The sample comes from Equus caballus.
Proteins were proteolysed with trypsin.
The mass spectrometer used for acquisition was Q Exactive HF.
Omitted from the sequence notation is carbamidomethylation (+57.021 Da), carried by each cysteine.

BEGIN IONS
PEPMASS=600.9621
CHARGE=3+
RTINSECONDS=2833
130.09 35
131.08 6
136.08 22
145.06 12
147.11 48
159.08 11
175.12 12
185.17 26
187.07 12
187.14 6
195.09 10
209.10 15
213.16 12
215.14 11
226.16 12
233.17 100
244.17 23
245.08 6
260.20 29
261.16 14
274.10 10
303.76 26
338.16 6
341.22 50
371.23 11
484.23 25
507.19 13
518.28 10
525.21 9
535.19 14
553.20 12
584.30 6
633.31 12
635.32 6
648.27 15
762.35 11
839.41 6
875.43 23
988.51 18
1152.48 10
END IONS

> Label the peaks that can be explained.
130.09 -> y1-NH3; 147.11 -> y1; 159.08 -> int EG-CO; 187.07 -> int EG; 195.09 -> int GH; 233.17 -> a2; 245.08 -> int ED; 260.20 -> y2; 261.16 -> b2; 371.23 -> y3-H2O; 518.28 -> y4; 633.31 -> y5; 762.35 -> y6; 875.43 -> y7; 988.51 -> y8

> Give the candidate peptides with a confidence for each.
- FIEGGDGHLLEDEEIK | 0.99

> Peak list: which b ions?
b2.

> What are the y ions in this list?
y1, y2, y4, y5, y6, y7 and y8.

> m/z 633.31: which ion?
That peak, m/z 633.31, is y5: the last 5 residues (DEEIK), charge 1+.

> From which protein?
Periostin (POSTN, F6Y0G5), residues 790 to 805.